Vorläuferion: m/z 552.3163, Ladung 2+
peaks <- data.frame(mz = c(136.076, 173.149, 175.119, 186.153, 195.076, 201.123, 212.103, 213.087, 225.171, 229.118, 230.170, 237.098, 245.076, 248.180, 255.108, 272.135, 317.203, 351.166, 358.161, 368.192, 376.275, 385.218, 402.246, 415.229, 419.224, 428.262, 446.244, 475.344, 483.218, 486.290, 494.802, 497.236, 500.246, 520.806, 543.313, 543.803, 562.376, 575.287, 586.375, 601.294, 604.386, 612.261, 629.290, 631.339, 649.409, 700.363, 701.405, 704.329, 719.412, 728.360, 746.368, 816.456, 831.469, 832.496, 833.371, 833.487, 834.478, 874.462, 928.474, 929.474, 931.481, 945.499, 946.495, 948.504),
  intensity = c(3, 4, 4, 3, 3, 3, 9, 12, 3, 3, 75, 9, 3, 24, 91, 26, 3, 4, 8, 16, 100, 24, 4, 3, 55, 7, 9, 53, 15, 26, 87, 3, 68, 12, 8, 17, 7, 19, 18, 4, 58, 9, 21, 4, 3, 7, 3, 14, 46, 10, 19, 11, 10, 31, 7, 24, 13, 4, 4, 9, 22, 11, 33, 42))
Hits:
- DRLDEVK[+229.1629] (99%)
PTMs: a TMT 6/10/11-plex tag on K7; Elemental formula: C44[13C]4H83N12[15N]O16; Mass error: -0.4 ppm; Share of listed intensity explained: 66%; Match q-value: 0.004
Marked peaks:
ion	m/z
LD-CO internal	201.123
LD internal	229.118
intact tag	230.170
DE internal	245.076
b2-NH3	255.108
b2	272.135
LDE internal	358.161
b3-NH3	368.192
y1	376.275
b3	385.218
y2	475.344
b4-NH3	483.218
y6-NH3++	486.290
y6++	494.802
b4	500.246
precursor-H2O++	543.313
precursor-NH3++	543.803
y3-H2O	586.375
a5	601.294
y3	604.386
b5-NH3	612.261
b5	629.290
a6	700.363
y4-H2O	701.405
y4	719.412
b6	728.360
y5	832.496

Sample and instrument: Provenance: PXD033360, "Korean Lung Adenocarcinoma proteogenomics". Species: Homo sapiens. Experimental condition: material: lung tissue; clinical group: never-smoker lung adenocarcinoma without EGFR or ALK alteration; extract: tryptic peptides, high-pH reversed-phase fraction, global proteome; fraction: 1. Protease used: trypsin. Measured on Q Exactive (HCD).